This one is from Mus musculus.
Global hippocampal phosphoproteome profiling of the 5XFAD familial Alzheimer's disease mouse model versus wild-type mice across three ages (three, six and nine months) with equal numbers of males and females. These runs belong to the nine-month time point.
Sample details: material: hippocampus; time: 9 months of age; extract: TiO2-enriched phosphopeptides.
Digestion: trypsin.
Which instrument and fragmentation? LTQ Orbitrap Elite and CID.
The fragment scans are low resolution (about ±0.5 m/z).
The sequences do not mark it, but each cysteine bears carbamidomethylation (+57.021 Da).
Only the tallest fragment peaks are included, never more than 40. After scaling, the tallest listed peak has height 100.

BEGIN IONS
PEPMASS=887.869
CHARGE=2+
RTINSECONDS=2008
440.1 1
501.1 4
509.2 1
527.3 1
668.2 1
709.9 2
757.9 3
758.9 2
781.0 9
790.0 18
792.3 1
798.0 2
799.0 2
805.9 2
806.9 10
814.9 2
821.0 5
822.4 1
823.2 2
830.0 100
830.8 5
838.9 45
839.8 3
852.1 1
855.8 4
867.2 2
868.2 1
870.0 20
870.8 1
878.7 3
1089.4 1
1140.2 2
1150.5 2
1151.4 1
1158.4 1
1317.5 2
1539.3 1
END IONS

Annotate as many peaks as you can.
838.9: precursor-H3PO4^2+
501.1: y5
878.7: precursor-H2O^2+
1150.5: y11
668.2: y6
527.3: b5-H3PO4
1089.4: b10-H2O
1151.4: y11 M+1

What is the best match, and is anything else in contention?
EEAKS(ph)PGEAKS(ph)PGEAK (confident, 99%)

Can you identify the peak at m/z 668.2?
Ion y6 is the peak at m/z 668.2: the last 6 residues (SPGEAK), charge 1+.

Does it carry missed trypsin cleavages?
Total missed: 2 (after K4 and K10).

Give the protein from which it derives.
Neurofilament heavy polypeptide (Nefh, P19246), residues 519 to 534.